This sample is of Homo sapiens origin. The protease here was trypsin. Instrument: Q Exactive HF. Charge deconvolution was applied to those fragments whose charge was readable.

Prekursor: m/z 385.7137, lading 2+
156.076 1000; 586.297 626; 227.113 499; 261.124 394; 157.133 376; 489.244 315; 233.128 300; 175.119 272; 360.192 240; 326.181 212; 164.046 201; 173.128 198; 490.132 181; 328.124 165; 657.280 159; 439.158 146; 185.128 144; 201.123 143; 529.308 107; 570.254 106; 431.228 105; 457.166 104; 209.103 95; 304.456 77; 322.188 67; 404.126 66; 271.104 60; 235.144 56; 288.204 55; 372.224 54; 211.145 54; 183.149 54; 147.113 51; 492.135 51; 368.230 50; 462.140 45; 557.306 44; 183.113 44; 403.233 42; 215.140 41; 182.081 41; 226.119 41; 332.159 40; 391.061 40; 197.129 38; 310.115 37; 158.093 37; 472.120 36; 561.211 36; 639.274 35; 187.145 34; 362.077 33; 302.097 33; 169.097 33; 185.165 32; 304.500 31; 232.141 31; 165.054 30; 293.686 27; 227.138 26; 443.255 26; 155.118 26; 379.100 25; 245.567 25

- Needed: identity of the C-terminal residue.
  That is histidine (H).

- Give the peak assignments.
  156.076 [y1], 227.113 [y2], 326.181 [y3], 489.244 [y4], 586.297 [y5], 185.128 [b2], 209.103 [y2-H2O], 157.133 [a2], 169.097 [int(AP)], 233.128 [int(PY-CO)], 261.124 [int(PY)], 332.159 [int(APY)], 360.192 [int(PYV)], 431.228 [int(APYV)]

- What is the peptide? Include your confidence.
  IAPYVAH
Estimated probability: 0.98

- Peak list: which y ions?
  y1, y2, y3, y4 and y5.